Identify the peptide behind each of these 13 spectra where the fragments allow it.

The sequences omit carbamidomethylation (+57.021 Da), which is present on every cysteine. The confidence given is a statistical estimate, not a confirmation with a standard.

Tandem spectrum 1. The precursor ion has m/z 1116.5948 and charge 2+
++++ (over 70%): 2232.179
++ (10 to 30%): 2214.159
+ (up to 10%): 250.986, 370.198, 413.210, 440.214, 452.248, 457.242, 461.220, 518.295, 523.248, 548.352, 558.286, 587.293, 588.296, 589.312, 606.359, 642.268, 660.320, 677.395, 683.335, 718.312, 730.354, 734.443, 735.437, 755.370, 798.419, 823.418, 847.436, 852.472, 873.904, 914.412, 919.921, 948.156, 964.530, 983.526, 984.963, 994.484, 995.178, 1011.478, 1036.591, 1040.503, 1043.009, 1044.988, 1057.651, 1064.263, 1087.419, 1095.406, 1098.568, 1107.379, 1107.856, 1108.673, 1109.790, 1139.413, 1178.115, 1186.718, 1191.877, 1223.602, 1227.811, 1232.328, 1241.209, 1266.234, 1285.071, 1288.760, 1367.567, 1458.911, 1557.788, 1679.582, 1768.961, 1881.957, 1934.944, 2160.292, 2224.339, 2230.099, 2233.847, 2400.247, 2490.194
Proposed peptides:
- QGSLATCQLSEPLLWFILR (confidence 90%)
Calculated mass: 2231.1773 Da | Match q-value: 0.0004 | Taxon: Mus musculus
Annotated peaks:
2232.18 → precursor
548.35 → y4
1057.65 → y8
440.21 → b5-NH3
558.29 → b6
457.24 → b5
734.44 → y5
718.31 → b7
1186.72 → y9

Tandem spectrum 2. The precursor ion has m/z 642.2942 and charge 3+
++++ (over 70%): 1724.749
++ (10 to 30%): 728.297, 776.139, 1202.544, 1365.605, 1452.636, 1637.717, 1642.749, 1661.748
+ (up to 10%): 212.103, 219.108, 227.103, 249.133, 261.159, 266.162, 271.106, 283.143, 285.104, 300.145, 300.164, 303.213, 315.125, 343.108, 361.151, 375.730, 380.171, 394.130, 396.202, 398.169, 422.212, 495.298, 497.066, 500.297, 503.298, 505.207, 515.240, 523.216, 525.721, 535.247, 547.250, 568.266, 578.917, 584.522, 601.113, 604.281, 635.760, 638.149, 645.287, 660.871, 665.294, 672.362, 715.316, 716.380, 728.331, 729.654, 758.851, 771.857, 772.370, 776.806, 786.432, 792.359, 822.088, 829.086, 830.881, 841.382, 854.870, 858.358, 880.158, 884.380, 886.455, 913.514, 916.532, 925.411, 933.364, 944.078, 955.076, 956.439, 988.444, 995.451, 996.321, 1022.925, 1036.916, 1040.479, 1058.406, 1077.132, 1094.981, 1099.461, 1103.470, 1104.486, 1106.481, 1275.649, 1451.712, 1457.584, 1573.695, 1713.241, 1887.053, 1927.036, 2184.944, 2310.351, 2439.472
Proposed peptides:
- SLSGGASYVDFLCHM(ox)HK (confidence 99%)
Calculated mass: 1923.8608 Da | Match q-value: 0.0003 | Taxon: Mus musculus
Annotated peaks:
1724.75 → y15
1637.72 → y14
1452.64 → y11
1202.54 → y9
1365.61 → y10
728.30 → y5
266.16 → y2-H2O
1103.47 → y8
568.27 → y4
988.44 → y7
841.38 → y6

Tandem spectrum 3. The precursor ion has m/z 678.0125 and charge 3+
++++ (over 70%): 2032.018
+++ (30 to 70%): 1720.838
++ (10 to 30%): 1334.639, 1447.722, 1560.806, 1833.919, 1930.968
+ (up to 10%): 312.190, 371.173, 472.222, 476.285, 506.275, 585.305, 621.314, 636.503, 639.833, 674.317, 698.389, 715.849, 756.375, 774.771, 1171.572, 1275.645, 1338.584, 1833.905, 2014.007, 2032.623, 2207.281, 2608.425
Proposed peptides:
- TPLCLLYCVRPNWPSR (confidence 99%)
Calculated mass: 2031.0183 Da | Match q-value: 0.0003 | Taxon: Mus musculus
Annotated peaks:
2032.02 → precursor
1720.84 → y13
1833.92 → y14
1930.97 → y15
1560.81 → y12
1447.72 → y11
1334.64 → y10
1171.57 → y9
506.28 → y8^2
472.22 → b4
756.38 → y6
585.31 → b5
312.19 → b3
715.85 → y11-NH3^2
698.39 → b6
371.17 → internal-PLC

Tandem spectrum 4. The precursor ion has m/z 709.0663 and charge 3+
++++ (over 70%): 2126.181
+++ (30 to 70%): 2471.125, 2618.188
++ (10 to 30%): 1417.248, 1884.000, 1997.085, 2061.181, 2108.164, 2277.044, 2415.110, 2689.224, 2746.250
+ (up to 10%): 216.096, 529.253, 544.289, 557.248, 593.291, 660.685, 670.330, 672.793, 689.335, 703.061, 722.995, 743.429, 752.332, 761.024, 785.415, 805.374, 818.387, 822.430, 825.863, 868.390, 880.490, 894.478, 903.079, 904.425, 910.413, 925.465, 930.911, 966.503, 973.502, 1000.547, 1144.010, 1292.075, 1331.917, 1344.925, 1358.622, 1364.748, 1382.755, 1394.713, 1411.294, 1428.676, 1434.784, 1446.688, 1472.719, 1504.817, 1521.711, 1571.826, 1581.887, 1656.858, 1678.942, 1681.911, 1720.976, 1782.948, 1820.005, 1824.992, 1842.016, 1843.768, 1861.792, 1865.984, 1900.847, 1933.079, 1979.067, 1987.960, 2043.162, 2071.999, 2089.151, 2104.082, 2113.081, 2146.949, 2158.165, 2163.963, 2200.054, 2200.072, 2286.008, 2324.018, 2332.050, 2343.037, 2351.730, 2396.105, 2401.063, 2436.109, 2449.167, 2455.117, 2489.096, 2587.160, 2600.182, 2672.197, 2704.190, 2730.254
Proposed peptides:
- KLTTLADLFRPPIDLM(ox)HK (confidence 90%)
Calculated mass: 2124.1765 Da | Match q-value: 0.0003 | Taxon: Mus musculus
Annotated peaks:
1884.00 → y16
1997.09 → y17
1581.89 → b14
1782.95 → y15
1820.01 → y16-CH4SO
1681.91 → y14
703.06 → precursor-H2O^3
1933.08 → y17-CH4SO
544.29 → y4
1382.76 → y11
1979.07 → b17
1865.98 → y16-H2O
1504.82 → y13-CH4SO
1364.75 → y11-H2O
966.50 → y8
743.43 → b7
1842.02 → b16
1824.99 → b16-NH3

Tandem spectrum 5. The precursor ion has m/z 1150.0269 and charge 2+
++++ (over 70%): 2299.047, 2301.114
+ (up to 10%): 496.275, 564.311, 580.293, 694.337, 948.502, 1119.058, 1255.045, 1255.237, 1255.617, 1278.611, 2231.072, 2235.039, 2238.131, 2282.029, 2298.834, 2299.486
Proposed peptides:
- VFSDVM(ox)EDLYNYINPHNGR (confidence 60%)
Annotated peaks:
2299.05 → precursor
580.29 → y5
694.34 → y6

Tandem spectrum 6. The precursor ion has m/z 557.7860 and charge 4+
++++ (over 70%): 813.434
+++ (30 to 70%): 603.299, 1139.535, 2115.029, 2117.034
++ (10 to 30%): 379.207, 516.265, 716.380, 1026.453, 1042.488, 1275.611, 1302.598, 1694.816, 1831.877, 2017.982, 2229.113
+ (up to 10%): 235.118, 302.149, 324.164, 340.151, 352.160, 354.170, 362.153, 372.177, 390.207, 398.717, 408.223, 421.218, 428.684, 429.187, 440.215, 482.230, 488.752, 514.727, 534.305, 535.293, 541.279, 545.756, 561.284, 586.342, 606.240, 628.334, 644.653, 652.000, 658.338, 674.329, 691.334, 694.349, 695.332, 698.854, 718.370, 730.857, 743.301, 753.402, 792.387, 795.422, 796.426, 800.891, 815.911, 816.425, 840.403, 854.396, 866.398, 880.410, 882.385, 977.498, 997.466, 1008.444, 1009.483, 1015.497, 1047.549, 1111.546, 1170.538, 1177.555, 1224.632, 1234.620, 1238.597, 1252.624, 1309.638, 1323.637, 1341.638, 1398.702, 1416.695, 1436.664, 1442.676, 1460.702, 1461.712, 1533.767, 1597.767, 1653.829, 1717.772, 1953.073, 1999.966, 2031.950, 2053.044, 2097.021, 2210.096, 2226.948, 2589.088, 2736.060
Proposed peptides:
- LPSVHPHHSM(ox)LYPLSHGFR (confidence 99%)
Calculated mass: 2227.1109 Da | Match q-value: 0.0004 | Taxon: Mus musculus
Annotated peaks:
813.43 → y7
603.30 → y5
2115.03 → y18
1139.54 → b10
1694.82 → y14
516.27 → y4
716.38 → y6
379.21 → y3
2017.98 → y17
1831.88 → y15
1252.62 → b11
421.22 → internal-PSVH
1111.55 → a10
730.86 → y12^2
1224.63 → a11
2097.02 → y18-H2O
1597.77 → y13
429.19 → internal-SHGF
977.50 → y17-CH4SO^2
606.24 → internal-PHHSM(ox)
302.15 → y5^2
372.18 → internal-HPH
324.16 → internal-SVH
1009.48 → y17^2
1533.77 → y13-CH4SO
1999.97 → y17-H2O
488.75 → y8^2
534.31 → b5
362.15 → internal-HHS
235.12 → internal-HP
698.85 → y12-CH4SO^2
1460.70 → y12
1234.62 → b11-H2O
796.43 → y7-H2O+i
795.42 → y7-H2O
1323.64 → y11

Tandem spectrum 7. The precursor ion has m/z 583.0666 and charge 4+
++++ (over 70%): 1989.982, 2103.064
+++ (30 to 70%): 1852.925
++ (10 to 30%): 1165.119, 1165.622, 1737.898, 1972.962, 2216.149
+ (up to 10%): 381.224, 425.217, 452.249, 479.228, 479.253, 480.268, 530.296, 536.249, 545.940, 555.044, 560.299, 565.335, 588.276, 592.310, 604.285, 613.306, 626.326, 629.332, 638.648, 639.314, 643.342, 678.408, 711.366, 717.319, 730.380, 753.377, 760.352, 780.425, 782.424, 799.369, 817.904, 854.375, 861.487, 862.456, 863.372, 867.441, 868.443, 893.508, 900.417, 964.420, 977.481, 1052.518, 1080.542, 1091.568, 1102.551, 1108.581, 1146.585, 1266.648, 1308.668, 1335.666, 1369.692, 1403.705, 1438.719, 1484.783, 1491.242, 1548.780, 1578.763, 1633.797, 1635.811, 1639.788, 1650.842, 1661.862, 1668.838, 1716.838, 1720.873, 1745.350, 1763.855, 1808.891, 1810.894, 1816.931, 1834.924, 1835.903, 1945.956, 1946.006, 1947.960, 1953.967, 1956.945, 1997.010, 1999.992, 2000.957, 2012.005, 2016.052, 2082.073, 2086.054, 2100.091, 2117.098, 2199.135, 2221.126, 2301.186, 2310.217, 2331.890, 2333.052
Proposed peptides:
- VITALTHRPWSLSHTGDGKPR (confidence 90%)
Calculated mass: 2328.2451 Da | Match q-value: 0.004 | Taxon: Mus musculus
Annotated peaks:
1165.62 → precursor^2+i
1165.12 → precursor^2
2117.10 → y19
730.38 → y7
2100.09 → y19-NH3
629.33 → y6
868.44 → y8+i
867.44 → y8
425.22 → y8-H2O^2
2016.05 → y18

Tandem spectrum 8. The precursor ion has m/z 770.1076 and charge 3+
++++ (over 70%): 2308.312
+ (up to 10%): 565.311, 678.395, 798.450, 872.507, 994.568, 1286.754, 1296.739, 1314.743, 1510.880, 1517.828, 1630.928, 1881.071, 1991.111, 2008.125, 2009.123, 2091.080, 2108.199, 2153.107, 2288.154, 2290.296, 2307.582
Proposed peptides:
- SLVQHILSLVSHPVLSFLYR (confidence 90%)
Calculated mass: 2307.3103 Da | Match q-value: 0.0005
Annotated peaks:
2308.31 → precursor
994.57 → y8
1881.07 → y16
2108.20 → y18
1630.93 → y14
2009.12 → y17
678.40 → b6
872.51 → y15^2
1296.74 → b12-H2O
1314.74 → b12
1991.11 → y17-H2O
1286.75 → a12
1517.83 → y13
798.45 → y6
565.31 → b5
1510.88 → b14

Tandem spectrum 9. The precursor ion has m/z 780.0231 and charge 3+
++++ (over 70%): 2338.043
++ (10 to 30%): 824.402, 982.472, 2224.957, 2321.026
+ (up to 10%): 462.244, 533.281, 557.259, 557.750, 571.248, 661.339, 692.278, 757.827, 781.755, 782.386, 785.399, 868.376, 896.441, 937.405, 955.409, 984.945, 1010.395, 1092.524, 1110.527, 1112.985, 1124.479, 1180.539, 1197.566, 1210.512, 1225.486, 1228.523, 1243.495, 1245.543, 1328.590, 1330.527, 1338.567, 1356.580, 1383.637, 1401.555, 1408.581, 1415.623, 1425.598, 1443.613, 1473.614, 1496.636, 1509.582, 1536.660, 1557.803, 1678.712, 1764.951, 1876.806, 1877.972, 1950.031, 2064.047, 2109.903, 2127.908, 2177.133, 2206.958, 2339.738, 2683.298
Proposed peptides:
- LPCCSHLSWSQSAYQAWTR (confidence 99%)
Calculated mass: 2337.0419 Da | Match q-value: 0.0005 | Taxon: Mus musculus
Annotated peaks:
2338.04 → precursor
2224.96 → y18
824.40 → y6
982.47 → y8
661.34 → y5
1356.58 → b11
1443.61 → b12
533.28 → y4
1496.64 → b13-H2O
2127.91 → y17
1425.60 → b12-H2O
1228.52 → b10
955.41 → b8
1110.53 → y9
1197.57 → y10
757.83 → b13^2
1338.57 → b11-H2O
868.38 → b7
462.24 → y3
1112.99 → y18^2
1210.51 → b10-H2O
571.25 → b9^2
1383.64 → y11
2206.96 → y18-H2O
1328.59 → a11
1092.52 → y9-H2O
1415.62 → a12
1876.81 → b16
2109.90 → y17-H2O
937.41 → b8-H2O
1180.54 → y10-NH3

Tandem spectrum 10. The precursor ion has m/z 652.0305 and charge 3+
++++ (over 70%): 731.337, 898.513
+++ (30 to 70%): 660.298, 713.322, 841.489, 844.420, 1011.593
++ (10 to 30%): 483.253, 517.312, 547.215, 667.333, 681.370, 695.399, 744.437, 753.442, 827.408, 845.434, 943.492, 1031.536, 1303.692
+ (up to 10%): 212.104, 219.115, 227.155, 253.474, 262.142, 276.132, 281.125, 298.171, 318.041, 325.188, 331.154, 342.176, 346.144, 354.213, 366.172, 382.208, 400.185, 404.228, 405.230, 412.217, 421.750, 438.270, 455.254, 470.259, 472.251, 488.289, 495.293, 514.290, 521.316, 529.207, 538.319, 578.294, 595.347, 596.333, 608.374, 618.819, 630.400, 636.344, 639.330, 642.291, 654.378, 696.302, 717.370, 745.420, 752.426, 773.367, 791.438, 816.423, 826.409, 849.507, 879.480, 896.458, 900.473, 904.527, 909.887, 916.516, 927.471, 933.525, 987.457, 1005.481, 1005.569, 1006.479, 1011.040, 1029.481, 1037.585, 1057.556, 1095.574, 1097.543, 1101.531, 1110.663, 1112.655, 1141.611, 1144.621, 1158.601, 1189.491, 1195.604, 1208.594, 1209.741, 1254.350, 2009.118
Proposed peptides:
- M(ox)TPSNIAIVLGPNLLWAK (confidence 99%)
Calculated mass: 1953.0758 Da | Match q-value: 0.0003 | Taxon: Mus musculus
Annotated peaks:
898.51 → y8
731.34 → b7
660.30 → b6
841.49 → y7
1011.59 → y9
844.42 → b8
713.32 → b7-H2O
547.22 → b5
943.49 → b9
517.31 → y4
483.25 → internal-PSNIA
744.44 → y6
642.29 → b6-H2O
529.21 → b5-H2O
1110.66 → y10
630.40 → y5
826.41 → b8-H2O
816.42 → a8
412.22 → internal-PSNI
438.27 → internal-PNLL
404.23 → y3
382.21 → internal-LGPN
325.19 → internal-PNL
346.14 → b3
212.10 → internal-PN
1095.57 → b11-H2O

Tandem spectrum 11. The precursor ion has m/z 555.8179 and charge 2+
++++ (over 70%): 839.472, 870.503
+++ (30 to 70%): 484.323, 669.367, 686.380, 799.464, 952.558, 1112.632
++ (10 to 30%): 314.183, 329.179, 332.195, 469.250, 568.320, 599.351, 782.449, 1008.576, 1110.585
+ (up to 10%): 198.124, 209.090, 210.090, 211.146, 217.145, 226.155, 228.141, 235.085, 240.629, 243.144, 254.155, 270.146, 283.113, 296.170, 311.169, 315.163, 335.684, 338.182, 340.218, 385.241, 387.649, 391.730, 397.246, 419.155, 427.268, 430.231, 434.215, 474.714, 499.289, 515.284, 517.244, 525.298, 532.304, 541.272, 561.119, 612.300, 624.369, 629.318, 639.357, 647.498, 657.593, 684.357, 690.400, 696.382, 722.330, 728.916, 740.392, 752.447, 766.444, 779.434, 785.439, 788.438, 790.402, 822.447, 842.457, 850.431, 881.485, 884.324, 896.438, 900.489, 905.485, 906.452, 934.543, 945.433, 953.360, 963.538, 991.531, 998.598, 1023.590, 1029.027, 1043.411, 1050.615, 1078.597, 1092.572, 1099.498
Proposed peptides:
- SALGITVHQGK (confidence 99%)
Calculated mass: 1109.6193 Da | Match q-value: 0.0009 | Taxon: Mus musculus
Annotated peaks:
839.47 → y8
669.37 → y6
952.56 → y9
469.25 → y4
314.18 → y3-H2O
782.45 → y7
329.18 → b4
568.32 → y5
332.20 → y3
822.45 → y8-NH3
315.16 → y3-NH3
311.17 → b4-H2O
525.30 → b6-H2O
624.37 → b7-H2O
338.18 → internal-TVH
385.24 → internal-LGIT
779.43 → b8
391.73 → y7^2
1023.59 → y10
934.54 → y9-H2O

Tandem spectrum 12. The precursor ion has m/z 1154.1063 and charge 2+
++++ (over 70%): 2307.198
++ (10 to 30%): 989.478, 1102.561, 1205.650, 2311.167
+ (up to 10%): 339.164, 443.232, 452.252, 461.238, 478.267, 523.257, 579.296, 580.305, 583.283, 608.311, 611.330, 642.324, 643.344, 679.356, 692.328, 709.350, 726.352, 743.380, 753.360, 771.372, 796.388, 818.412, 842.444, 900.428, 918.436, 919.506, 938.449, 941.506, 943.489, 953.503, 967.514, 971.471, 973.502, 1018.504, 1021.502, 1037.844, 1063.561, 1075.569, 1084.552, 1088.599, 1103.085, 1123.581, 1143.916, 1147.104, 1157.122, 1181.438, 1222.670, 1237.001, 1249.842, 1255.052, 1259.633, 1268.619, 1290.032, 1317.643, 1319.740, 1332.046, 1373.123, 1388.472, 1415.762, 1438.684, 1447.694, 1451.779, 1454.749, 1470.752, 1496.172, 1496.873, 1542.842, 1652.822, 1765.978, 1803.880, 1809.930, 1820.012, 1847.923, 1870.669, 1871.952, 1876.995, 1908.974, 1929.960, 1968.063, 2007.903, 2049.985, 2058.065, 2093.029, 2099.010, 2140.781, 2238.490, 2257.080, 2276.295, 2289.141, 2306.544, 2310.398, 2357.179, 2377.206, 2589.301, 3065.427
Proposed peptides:
- M(ox)LSIFYFAIPVGSGLGYIAGSK (confidence 90%)
Calculated mass: 2306.2021 Da | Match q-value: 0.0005 | Taxon: Mus musculus
Annotated peaks:
2307.20 → precursor
1205.65 → y13
1102.56 → b9
989.48 → b8
771.37 → b6
608.31 → b5
971.47 → b8-H2O
918.44 → b7
443.23 → b4-H2O
461.24 → b4
753.36 → b6-H2O
900.43 → b7-H2O
1084.55 → b9-H2O
743.38 → a6

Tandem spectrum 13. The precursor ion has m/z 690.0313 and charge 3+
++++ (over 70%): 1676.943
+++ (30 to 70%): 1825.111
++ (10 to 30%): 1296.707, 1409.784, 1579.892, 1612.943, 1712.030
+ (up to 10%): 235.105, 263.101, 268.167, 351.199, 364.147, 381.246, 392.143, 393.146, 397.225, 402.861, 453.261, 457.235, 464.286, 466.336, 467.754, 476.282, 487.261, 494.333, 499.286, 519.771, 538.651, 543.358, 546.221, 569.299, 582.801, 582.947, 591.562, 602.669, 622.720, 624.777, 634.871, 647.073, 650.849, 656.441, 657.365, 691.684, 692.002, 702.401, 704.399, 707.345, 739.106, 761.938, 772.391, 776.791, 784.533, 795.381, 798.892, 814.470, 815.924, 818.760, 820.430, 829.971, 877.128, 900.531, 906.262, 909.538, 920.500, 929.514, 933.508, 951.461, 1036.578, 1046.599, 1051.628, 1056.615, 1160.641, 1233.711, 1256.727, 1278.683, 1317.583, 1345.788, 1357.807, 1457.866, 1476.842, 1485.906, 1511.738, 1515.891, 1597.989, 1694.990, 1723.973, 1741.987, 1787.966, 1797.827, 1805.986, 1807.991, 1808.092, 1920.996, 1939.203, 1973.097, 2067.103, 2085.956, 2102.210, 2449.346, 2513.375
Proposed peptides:
- FDEPGLILM(ox)GFKPTVM(ox)LK (confidence 99%)
Calculated mass: 2067.0785 Da | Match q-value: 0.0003 | Taxon: Mus musculus
Annotated peaks:
1676.94 → y15
1612.94 → y15-CH4SO
1409.78 → y12
1579.89 → y14
1296.71 → y11
263.10 → b2
1515.89 → y14-CH4SO
1805.99 → y16
1345.79 → y12-CH4SO
704.40 → y6
1921.00 → y17
1787.97 → y16-H2O
1741.99 → y16-CH4SO
761.94 → y13^2
1036.58 → y9
829.97 → y15-H2O^2
494.33 → internal-PGLIL
268.17 → internal-PGL
364.15 → a3
381.25 → internal-PGLI
772.39 → b7
602.67 → y16^3
546.22 → b5
1278.68 → y11-H2O
235.11 → a2
392.14 → b3

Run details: Sample species: Mus musculus. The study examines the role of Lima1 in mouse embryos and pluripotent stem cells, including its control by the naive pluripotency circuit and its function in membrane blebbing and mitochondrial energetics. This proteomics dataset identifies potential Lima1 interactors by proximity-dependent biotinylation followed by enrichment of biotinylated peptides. The peptides come from proteins digested with trypsin. The spectra were recorded on timsTOF Pro. Fragments with a clear isotope pattern were recalculated as singly charged ions.